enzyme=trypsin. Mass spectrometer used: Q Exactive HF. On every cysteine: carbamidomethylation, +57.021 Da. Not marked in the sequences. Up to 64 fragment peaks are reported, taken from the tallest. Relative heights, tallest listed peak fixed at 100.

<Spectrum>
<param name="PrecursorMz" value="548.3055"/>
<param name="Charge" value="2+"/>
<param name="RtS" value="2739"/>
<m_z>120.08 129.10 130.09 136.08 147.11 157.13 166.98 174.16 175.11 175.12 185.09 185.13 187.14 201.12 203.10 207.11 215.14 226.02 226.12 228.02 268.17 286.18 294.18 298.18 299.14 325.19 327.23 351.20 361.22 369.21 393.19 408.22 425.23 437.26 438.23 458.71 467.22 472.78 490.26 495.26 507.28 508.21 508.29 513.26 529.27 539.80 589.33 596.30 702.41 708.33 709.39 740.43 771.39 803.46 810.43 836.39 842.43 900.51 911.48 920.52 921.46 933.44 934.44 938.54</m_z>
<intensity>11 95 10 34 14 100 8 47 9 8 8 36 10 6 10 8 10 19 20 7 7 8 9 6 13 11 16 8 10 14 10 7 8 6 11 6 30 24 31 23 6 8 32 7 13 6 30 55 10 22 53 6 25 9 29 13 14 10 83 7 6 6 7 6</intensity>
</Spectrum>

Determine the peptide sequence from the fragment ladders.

The precursor has m/z 548.3055 and charge 2+, which gives a neutral mass of 1094.596 Da.

y series from the C-terminal end, starting value H2O + H+ (19.018):
y1 147.11: +128.09 = K
y2 294.18: +147.07 = F
y3 408.22: +114.04 = N
y4 495.26: +87.04 = S
y5 596.30: +101.04 = T
y6 709.39: +113.09 = L/I
y7 810.43: +101.04 = T
y8 911.48: +101.05 = T
Spacing between the final y ion and MH+: 184.12 = a mass that would fit A + L/I

b ladder (N-terminus first), start = proton (1.007):
b2 185.13: +184.12 = a mass that would fit A + L/I
b3 286.18: +101.05 = T

So far the sequence reads [184.12]TTLTSNFK, with masses in place of the unread parts. Mass does not tell L from I, so L stands for either.

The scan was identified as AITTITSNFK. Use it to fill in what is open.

AI accounts for the 184.12 gap (calc. 184.121).
Peptide mass: 1094.597 Da (calculated).

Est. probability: 0.99
Peaks accounted for:
  120.08 immonium F
  129.10 y(1)-H2O
  130.09 y(1)-NH3
  147.11 y(1)
  157.13 a(2)
  185.13 b(2)
  268.17 b(3)-H2O
  286.18 b(3)
  294.18 y(2)
  369.21 b(4)-H2O
  408.22 y(3)
  495.26 y(4)
  596.30 y(5)
  709.39 y(6)
  810.43 y(7)
  911.48 y(8)
Probably co-isolated: KVPQVSTPTLVEVSR [z=3] - y(1) 175.12, y(3) 361.22, y(4) 490.26, y(5) 589.33, y(6) 702.41, b(7) 740.43, y(7) 803.46, y(8) 900.51